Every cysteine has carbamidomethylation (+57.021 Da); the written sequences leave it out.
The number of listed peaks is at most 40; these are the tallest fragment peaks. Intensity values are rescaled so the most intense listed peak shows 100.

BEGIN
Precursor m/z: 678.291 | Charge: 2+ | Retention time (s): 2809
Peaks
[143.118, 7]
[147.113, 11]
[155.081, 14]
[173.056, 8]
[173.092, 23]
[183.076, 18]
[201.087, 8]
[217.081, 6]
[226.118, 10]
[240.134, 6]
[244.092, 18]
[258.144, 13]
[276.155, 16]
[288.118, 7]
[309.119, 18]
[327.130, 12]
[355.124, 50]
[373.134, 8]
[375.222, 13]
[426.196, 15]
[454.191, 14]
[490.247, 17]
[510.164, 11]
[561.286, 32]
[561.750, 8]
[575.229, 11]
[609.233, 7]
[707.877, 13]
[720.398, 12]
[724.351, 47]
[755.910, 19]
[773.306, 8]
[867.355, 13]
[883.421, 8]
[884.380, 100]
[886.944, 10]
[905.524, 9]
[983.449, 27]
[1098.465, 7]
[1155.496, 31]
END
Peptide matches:
  EAGDVCYADVQ(deam)K | 0.99
Modified residues: deamidation on Q11 | Monoisotopic mass: 1354.5711 Da | Bonds covered: 10 of 11 | Protein: Serine/arginine-rich splicing factor 9 (SRSF9, Q13242) | Organism: Homo sapiens
Labelled peaks:
147.113,y1
276.155,y2
375.222,y3
490.247,y4
561.286,y5
724.351,y6
884.380,y7
983.449,y8
1098.465,y9
1155.496,y10
201.087,b2
373.134,b4
258.144,y2-H2O
867.355,y7-NH3
183.076,b2-H2O
355.124,b4-H2O
454.191,b5-H2O
173.092,a2
173.056,int GD
244.092,int AGD
510.164,int CYAD

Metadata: The sample derives from Homo sapiens. Conditions of this sample: strain: NB4; material: cells; medium: RPMI-1640; method: label-free nanoLC-MS/MS, Q Exactive, Top10 HCD. Digestion protease: trypsin. Frag. method: HCD.